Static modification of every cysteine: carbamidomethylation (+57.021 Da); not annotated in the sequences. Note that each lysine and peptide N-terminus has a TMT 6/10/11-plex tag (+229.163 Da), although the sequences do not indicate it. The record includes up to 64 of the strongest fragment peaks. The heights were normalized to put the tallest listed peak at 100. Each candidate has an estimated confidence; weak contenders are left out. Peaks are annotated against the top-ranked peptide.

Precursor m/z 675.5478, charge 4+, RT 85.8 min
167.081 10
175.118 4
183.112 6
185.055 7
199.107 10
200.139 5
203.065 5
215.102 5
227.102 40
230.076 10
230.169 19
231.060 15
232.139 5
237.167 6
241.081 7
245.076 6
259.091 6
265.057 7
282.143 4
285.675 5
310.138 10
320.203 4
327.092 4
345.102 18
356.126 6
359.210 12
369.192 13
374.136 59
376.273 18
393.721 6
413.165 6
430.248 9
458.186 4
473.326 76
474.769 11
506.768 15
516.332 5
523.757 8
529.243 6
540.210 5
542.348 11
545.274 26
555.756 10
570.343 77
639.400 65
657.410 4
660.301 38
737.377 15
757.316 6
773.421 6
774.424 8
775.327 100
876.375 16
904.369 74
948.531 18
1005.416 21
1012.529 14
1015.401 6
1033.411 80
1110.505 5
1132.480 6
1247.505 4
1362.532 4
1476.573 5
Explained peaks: 376.273 (y1) | 473.326 (y2) | 237.167 (y2^2+) | 737.377 (y4) | 369.192 (y4^2+) | 1110.505 (y7) | 555.756 (y7^2+) | 359.210 (b1) | 430.248 (b2) | 545.274 (b3) | 660.301 (b4) | 775.327 (b5) | 904.369 (b6) | 1033.411 (b7) | 1132.480 (b8) | 1247.505 (b9) | 1362.532 (b10) | 1476.573 (b11) | 542.348 (y3-H3PO4) | 639.400 (y4-H3PO4) | 320.203 (y4-H3PO4^2+) | 393.721 (y5-H3PO4^2+) | 1012.529 (y7-H3PO4) | 506.768 (y7-H3PO4^2+) | 523.757 (y7-CH4SO^2+) | 757.316 (b5-H2O) | 1015.401 (b7-H2O) | 876.375 (a6) | 1005.416 (a7) | 199.107 (PE-CO internal) | 203.065 (DD-CO internal) | 215.102 (VD internal) | 227.102 (PE internal) | 230.076 (DN internal) | 231.060 (DD internal) | 241.081 (EE-H2O internal) | 245.076 (DE internal) | 259.091 (EE internal) | 265.057 (PS[Phospho] internal) | 345.102 (DDN internal) | 356.126 (PEM[Oxidation]-H2O internal) | 374.136 (PEM[Oxidation] internal) | 458.186 (DDNI internal) | 230.169 (cleaved tag)
Best hit: EADDDEEVDDNIPEM[Oxidation]PS[Phospho]PK (0.99)
Theoretical neutral mass: 2698.1610 Da; Mass error: +0.4 ppm; Intensity explained: 81%; Bonds covered: 15 of 18; Protein match: DNA (cytosine-5)-methyltransferase 1 (DNMT1, P26358); Stretches of unproven order: P13-M15, P16-S17

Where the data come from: The sample under study is from Homo sapiens. Sample details: material: cells; medium: IMDM with GlutaMAX and 10% fetal bovine serum; extract: pSer/pThr phosphopeptides (Ti4+-IMAC). The proteins were cleaved with trypsin. Fragment spectra were generated by HCD and measured on Q Exactive Plus.